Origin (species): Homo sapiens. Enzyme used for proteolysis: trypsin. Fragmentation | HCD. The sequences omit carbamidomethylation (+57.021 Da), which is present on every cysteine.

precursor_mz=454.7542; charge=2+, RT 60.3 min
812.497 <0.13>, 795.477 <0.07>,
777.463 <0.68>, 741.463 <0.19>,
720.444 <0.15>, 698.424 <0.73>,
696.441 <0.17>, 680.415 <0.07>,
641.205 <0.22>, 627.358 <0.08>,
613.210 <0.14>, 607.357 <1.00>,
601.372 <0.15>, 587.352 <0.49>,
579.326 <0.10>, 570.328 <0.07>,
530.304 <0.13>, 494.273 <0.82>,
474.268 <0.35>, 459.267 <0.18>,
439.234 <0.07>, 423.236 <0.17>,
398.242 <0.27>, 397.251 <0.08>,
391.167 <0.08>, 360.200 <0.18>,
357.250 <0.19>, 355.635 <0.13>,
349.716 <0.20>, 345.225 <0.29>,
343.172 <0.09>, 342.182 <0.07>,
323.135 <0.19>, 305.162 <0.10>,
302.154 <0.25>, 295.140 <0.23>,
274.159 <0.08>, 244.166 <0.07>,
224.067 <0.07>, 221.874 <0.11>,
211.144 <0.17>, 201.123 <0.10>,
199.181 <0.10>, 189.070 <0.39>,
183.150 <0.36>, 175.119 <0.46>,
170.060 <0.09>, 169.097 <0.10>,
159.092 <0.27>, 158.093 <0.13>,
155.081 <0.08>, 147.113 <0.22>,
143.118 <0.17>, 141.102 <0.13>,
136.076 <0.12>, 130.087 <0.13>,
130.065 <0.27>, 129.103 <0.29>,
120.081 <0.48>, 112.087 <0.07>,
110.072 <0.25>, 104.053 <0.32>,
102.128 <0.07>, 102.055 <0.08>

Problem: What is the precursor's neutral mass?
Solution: The calculation (m/z − 1.00728) × 2 returns 907.494 Da.

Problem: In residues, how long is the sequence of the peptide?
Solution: Length: 8 residues.

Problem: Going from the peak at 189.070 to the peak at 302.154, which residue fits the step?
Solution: For a gap of 113.084, the match is leucine or isoleucine (L/I), with residue mass 113.084.

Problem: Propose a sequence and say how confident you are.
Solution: MGIIATFR (confidence 99%)

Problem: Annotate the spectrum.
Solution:
104.053  immonium M
112.087  immonium R-NH3
120.081  immonium F
158.093  y1-NH3+
175.119  y1+
189.070  b2+
274.159  a3+
302.154  b3+
305.162  y2-NH3+
423.236  y3+
494.273  y4+
607.357  y5+
720.444  y6+
777.463  y7+

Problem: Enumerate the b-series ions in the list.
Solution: b2 and b3.

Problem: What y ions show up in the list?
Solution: y1, y3, y4, y5, y6 and y7.

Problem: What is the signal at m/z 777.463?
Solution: The ion observed at m/z 777.463 is y7+. It represents the last 7 residues (GIIATFR), charge 1+.